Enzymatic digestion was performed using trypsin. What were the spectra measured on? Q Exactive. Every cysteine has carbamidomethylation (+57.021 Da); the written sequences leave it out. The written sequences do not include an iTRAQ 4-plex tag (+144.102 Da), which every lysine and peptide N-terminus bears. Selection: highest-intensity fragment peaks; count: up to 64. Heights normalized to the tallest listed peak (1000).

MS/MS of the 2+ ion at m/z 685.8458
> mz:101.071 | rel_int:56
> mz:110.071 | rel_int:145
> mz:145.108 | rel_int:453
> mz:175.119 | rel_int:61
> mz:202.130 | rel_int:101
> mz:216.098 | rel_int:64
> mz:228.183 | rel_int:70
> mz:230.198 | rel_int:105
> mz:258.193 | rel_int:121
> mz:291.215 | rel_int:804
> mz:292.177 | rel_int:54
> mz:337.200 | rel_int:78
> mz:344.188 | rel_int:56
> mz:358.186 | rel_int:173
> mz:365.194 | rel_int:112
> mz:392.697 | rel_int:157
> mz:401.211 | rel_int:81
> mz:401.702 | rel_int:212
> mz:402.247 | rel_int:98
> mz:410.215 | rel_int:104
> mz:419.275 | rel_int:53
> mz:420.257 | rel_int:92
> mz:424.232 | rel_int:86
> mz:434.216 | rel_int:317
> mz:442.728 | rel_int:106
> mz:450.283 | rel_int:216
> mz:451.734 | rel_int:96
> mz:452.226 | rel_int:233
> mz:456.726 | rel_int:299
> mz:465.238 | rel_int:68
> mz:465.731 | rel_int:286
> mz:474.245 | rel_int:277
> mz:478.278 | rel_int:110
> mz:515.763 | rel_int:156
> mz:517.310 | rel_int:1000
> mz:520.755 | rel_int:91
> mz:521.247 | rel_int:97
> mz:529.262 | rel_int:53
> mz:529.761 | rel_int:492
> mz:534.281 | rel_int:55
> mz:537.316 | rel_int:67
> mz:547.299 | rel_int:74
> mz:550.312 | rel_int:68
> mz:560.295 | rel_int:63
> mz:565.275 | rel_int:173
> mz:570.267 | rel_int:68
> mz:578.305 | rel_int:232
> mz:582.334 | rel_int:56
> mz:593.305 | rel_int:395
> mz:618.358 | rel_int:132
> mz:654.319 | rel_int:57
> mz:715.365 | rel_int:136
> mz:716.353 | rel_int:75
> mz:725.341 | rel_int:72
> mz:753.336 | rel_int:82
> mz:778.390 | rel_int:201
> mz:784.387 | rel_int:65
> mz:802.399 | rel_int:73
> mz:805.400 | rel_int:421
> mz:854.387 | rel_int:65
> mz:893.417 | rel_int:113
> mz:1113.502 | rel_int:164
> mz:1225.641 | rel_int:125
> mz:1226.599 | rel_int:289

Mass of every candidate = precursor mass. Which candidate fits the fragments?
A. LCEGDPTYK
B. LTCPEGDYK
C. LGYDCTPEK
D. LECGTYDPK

C; LGYDCTPEK.

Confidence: very high, 99%
Fragment annotation: 145.108 (whole tag); 230.198 (a1); 258.193 (b1); 291.215 (y1); 402.247 (y2-H2O); 420.257 (y2); 450.283 (a3); 478.278 (b3); 517.310 (y3); 593.305 (b4); 618.358 (y4); 725.341 (a5); 753.336 (b5); 778.390 (y5); 854.387 (b6); 893.417 (y6); 1113.502 (y8)